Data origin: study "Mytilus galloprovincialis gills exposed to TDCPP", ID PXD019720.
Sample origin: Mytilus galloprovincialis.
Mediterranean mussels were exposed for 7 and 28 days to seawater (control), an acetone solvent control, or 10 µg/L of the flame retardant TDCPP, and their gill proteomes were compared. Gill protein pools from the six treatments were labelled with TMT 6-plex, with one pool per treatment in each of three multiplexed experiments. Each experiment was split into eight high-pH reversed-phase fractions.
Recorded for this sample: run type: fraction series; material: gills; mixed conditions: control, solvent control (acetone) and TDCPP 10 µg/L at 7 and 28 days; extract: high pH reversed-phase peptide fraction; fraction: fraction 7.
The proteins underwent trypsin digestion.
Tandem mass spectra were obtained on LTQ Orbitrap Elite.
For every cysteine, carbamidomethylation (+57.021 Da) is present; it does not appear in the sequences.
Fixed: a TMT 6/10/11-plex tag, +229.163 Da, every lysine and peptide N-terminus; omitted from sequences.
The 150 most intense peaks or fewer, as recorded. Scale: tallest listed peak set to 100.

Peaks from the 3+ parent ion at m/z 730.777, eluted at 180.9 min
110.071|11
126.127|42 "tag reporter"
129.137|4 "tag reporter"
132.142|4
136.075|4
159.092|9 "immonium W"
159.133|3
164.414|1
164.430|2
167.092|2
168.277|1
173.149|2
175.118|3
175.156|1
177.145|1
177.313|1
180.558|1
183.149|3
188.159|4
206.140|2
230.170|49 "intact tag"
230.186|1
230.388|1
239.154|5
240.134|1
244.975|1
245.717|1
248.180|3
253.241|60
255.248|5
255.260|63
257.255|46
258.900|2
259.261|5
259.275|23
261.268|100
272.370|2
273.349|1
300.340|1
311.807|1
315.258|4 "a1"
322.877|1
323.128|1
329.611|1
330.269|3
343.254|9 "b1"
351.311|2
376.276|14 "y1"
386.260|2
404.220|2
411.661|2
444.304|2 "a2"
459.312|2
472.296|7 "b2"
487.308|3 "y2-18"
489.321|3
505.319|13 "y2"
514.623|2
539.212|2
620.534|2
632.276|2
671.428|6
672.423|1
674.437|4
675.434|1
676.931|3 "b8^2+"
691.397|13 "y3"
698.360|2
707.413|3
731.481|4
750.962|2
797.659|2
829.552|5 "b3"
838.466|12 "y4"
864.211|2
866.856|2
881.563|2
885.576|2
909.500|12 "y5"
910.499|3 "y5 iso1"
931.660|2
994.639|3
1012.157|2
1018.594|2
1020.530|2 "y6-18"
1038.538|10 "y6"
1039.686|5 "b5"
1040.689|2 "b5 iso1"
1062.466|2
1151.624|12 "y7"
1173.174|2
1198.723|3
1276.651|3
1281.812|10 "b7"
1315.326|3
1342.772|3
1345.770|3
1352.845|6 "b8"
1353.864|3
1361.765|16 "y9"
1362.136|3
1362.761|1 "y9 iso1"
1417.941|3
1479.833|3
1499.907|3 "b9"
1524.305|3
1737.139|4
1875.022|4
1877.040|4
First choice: IEKPILEAFWEK
Confidence: 99%
Molecular formula: C97[13C]12H171N18[15N]3O25 | Bonds covered: 10 of 11 | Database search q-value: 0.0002 | Protein match: Uncharacterized protein (MGAL_10B009474, A0A8B6FAK8) | Protein's organism: Mytilus galloprovincialis | Measured neutral mass: 2189.309 Da | Residues whose order the peaks leave open: P4-I5